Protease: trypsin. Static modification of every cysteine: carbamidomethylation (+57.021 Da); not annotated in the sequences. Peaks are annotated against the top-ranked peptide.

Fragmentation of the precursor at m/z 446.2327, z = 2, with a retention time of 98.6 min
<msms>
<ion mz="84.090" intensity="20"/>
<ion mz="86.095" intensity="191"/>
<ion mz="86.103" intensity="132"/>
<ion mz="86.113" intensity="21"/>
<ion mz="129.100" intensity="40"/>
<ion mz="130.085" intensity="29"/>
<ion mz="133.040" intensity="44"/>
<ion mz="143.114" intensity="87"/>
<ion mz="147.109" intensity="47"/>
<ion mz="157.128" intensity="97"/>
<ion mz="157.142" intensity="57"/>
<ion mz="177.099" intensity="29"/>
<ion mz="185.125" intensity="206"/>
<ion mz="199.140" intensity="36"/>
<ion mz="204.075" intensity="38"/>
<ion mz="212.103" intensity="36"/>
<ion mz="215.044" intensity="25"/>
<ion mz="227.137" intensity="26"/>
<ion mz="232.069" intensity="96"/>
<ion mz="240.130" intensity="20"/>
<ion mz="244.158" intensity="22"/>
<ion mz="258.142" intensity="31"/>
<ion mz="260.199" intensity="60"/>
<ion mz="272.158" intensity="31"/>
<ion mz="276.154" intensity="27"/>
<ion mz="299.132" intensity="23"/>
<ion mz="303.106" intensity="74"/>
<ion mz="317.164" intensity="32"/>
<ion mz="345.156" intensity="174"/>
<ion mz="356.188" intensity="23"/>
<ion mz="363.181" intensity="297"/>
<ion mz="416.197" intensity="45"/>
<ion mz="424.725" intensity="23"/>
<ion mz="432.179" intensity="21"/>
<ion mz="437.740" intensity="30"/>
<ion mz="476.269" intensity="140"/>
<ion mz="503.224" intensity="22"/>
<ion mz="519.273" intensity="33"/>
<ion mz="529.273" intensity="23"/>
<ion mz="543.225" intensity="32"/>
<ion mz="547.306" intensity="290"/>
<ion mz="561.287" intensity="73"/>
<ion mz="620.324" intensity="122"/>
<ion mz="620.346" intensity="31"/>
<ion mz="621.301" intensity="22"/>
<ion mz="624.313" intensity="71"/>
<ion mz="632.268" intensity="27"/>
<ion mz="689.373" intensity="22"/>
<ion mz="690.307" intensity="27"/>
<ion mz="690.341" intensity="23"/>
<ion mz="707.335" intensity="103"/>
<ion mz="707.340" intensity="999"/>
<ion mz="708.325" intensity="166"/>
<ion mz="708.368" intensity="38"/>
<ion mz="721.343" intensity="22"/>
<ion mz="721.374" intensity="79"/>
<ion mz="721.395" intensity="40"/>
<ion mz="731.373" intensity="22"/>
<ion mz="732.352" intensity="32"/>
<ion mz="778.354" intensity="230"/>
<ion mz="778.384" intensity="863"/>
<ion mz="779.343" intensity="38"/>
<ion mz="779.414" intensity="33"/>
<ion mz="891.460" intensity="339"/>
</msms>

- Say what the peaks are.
  276.15  y2 +EK
363.18  y3 +S
476.27  y4 +I
547.31  y5 +A
707.34  y6 +C
778.38  y7 +A
185.13  b2 +IA
345.16  b3 +C
416.20  b4 +A
529.27  b5 +I
129.10  y1-H2O
130.09  y1-NH3
258.14  y2-H2O
690.31  y6-NH3
317.16  a3
891.46  prec
272.16  int. AIS
86.10  imm(L/I)

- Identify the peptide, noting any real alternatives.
  IACAISEK
P(correct): 99%

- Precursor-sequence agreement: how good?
  The error is -2.6 ppm, given a calculated m/z of 446.2339.